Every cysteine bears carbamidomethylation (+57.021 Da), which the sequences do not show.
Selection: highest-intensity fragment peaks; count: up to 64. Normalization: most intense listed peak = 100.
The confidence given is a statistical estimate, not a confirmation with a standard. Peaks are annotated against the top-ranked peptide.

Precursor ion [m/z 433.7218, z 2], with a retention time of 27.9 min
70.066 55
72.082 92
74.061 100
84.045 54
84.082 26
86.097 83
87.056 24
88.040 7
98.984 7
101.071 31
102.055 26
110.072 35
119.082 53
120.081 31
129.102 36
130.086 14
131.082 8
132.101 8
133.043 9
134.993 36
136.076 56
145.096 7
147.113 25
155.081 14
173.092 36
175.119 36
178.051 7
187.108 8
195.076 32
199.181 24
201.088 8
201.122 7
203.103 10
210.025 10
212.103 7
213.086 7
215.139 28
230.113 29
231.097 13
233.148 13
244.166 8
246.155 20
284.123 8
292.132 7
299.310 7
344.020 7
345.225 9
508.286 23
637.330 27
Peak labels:
72.082  Imm-V
74.061  a1+
84.045  Imm-E-H2O
101.071  Imm-Q
102.055  Imm-E
136.076  Imm-Y
175.119  y1+
212.103  b2-H2O+
213.086  b2-NH3+
230.113  b2+
246.155  y2+
345.225  y3+
508.286  y4+
637.330  y5+
Best match: TQEYVAR
Match confidence: very high
Modified residues: none | Elemental formula: C37H59N11O13 | Calculated monoisotopic mass: 865.4294 Da | Precursor mass error: -0.4 ppm | Explained intensity: 42% | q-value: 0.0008 | Measured neutral mass: 865.429 Da | Order taken from the database: T1-Q2

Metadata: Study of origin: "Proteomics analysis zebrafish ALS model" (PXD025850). This sample is of Danio rerio origin. Sample details: material: whole larvae; time: 6 days post fertilization. Protease used: trypsin. Data were collected on Q Exactive.